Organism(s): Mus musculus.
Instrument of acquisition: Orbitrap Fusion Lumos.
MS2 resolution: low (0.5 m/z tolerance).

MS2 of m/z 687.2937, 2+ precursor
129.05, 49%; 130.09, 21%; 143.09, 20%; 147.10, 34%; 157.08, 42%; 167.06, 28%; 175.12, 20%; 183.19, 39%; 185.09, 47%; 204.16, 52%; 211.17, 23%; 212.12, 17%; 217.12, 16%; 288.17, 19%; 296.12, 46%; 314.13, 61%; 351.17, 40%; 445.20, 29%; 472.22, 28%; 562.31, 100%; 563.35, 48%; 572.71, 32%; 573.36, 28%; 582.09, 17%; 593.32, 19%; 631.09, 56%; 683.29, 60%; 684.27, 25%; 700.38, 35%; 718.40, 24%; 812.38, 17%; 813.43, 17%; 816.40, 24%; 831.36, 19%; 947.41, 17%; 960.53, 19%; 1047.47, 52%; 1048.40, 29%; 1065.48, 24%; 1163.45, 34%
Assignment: IPSEMSS(ph)PNFGK
How sure: uncertain
Next best: IPSEMS(ph)SPNFGK [outside chance]
These differ only in where the modification sits.
From protein: Sodium-dependent neutral amino acid transporter B(0)AT2 (Slc6a15, Q8BG16)
Position in protein: 681-692
Precursor neutral mass: 1372.573 Da
What each peak is (top candidate):
* 562.31 = y5
* 631.09 = y11^2+
* 204.16 = y2
* 129.05 = y1-H2O
* 563.35 = y5 M+1
* 351.17 = y3
* 183.19 = a2
* 1163.45 = y10
* 147.10 = y1
* 573.36 = y10-H2O^2+
* 718.40 = y7-H3PO4
* 816.40 = y7
* 1065.48 = y10-H3PO4
* 211.17 = b2
* 812.38 = b7
* 582.09 = y10^2+ or y11-H3PO4^2+
* 947.41 = y8